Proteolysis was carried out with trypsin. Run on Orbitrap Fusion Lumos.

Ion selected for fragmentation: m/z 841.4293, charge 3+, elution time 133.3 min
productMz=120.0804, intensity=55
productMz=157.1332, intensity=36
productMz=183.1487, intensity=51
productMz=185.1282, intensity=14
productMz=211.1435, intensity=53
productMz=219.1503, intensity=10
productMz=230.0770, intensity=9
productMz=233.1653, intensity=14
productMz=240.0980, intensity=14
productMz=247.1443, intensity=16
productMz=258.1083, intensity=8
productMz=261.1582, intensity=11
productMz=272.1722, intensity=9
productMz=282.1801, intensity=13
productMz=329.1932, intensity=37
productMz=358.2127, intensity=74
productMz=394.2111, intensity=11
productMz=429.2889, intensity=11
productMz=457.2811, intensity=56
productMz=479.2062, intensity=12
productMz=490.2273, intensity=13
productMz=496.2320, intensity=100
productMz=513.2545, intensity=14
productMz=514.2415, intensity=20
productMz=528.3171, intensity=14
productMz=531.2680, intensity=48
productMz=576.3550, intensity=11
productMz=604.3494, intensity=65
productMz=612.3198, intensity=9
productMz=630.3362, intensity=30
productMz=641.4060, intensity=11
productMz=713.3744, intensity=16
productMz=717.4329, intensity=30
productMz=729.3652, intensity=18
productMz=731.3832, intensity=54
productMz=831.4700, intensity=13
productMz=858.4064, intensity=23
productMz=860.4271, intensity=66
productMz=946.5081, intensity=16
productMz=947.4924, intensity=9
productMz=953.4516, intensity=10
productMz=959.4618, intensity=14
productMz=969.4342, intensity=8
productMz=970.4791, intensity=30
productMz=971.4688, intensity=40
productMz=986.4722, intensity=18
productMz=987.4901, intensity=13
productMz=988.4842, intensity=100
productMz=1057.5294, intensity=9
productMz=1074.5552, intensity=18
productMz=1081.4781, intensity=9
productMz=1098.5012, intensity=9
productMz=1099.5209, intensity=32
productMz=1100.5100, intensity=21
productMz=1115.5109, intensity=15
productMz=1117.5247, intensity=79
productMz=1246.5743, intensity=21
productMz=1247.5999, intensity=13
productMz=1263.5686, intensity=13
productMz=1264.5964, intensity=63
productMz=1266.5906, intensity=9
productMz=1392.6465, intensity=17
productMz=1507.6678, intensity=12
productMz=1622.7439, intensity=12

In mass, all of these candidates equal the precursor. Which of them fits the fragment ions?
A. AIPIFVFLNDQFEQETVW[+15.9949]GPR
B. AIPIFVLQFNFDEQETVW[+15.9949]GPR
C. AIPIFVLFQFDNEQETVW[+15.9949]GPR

Answer: A
Matched b and y ions per candidate: 14 for A, 11 for B and 11 for C.

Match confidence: 90%
Ions assigned: 272.17 is y2 +PR, 329.19 is y3 +G, 531.27 is y4 +W[+15.9949], 630.34 is y5 +V, 731.38 is y6 +T, 860.43 is y7 +E, 988.48 is y8 +Q, 1117.52 is y9 +E, 1264.60 is y10 +F, 1392.65 is y11 +Q, 1507.67 is y12 +D, 185.13 is b2 +AI, 282.18 is b3 +P, 641.41 is b6 +IFV, 513.25 is y4-H2O, 514.24 is y4-NH3, 713.37 is y6-H2O, 970.48 is y8-H2O, 1099.52 is y9-H2O, 1100.51 is y9-NH3, 1246.57 is y10-H2O, 157.13 is a2, 183.15 is int IP-CO, 211.14 is int IP, 219.15 is int FV-CO, 230.08 is int ND, 233.17 is int IF-CO, 240.10 is int EQ-H2O, 247.14 is int FV, 258.11 is int EQ, 261.16 is int IF, 358.21 is int PIF, 394.21 is int FVF, 457.28 is int PIFV, 490.23 is int FLND, 604.35 is int PIFVF, 717.43 is int PIFVFL, 120.08 is Imm-F